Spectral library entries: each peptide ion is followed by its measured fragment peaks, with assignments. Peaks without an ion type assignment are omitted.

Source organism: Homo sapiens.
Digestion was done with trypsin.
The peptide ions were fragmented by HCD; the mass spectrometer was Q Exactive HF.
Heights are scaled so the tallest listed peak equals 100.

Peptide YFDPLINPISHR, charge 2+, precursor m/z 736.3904
* 120.081 | 41 (Imm-F)
* 136.076 | 99 (Imm-Y)
* 175.119 | 44 (y1)
* 183.149 | 23 (PL-CO internal)
* 185.092 | 23 (DP-CO internal)
* 201.123 | 11 (IS internal)
* 211.145 | 32 (PL internal)
* 212.103 | 11 (NP internal)
* 213.086 | 12 (DP internal)
* 283.145 | 67 (a2)
* 311.139 | 14 (b2)
* 324.227 | 11 (PLI internal)
* 326.172 | 22 (DPL internal)
* 399.209 | 10 (y3)
* 426.164 | 21 (b3)
* 523.809 | 41 (y9(2+))
* 609.348 | 71 (y5)
* 723.389 | 95 (y6)
* 836.475 | 51 (y7)
* 949.559 | 17 (y8)
* 1046.610 | 100 (y9)
Posterior probability: 0.99